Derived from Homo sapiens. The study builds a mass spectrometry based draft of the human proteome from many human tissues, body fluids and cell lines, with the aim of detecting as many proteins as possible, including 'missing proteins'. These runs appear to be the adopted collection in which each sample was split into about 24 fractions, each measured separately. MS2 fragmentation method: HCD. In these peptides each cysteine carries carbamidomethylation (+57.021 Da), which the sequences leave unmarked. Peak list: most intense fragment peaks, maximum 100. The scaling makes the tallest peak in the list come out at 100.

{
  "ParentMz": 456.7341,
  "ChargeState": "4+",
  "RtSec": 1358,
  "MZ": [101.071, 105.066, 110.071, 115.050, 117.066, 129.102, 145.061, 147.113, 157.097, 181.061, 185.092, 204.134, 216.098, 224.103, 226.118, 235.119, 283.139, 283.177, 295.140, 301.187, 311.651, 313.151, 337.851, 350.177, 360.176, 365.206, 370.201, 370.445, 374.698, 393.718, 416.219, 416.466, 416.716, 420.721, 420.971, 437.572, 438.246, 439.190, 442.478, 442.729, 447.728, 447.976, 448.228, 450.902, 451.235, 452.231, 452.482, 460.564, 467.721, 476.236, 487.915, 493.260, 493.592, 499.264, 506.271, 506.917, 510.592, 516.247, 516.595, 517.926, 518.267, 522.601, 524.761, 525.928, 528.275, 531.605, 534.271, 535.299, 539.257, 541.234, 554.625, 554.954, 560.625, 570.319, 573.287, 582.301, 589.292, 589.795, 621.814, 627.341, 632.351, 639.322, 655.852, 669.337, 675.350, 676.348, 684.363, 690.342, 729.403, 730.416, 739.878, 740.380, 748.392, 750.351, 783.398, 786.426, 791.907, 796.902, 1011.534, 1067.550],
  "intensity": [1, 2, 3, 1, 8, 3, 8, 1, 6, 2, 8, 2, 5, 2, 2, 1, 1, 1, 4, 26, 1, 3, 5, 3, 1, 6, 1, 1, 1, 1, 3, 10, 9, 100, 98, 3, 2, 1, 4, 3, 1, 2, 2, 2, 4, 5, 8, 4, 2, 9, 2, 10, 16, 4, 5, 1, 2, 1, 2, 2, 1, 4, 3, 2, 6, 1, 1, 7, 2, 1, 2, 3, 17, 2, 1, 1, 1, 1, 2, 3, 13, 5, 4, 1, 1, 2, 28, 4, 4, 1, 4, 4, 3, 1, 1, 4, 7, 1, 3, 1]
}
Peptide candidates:
  GSPSQGGNKPQGPPPHPGK [99%]
Modified residues: none
Mass error: -0.1 ppm
Matched intensity: 72%
Cleavages seen: 17 of 18
Measured neutral mass: 1822.907 Da
Matched peaks: {"147.113": "y1", "204.134": "y2", "301.187": "y3", "438.246": "y4", "535.299": "y5", "632.351": "y6", "729.403": "y7", "365.206": "y7(2+)", "786.426": "y8", "393.718": "y8(2+)", "1011.534": "y10", "506.271": "y10(2+)", "337.851": "y10(3+)", "570.319": "y11(2+)", "627.341": "y12(2+)", "655.852": "y13(2+)", "437.572": "y13(3+)", "684.363": "y14(2+)", "748.392": "y15(2+)", "499.264": "y15(3+)", "791.907": "y16(2+)", "528.275": "y16(3+)", "560.625": "y17(3+)", "420.721": "y17(4+)", "442.478": "y18(4+)", "145.061": "b2", "129.102": "y1-H2O", "283.177": "y3-H2O", "518.267": "y5-NH3", "739.878": "y15-NH3(2+)", "783.398": "y16-NH3(2+)", "224.103": "b3-H2O", "439.190": "b5-H2O", "539.257": "b12-H2O(2+)", "117.066": "a2", "452.231": "precursor-H2O(4+)", "452.482": "precursor-NH3(4+)", "283.139": "int. PQG", "295.140": "int. PSQ-H2O", "313.151": "int. PSQ", "541.234": "int. PSQGGN", "101.071": "Q immonium", "110.071": "H immonium", "420.971": "y17(4+) 13C", "442.729": "y18(4+) 13C", "740.380": "y15-NH3(2+) 13C"}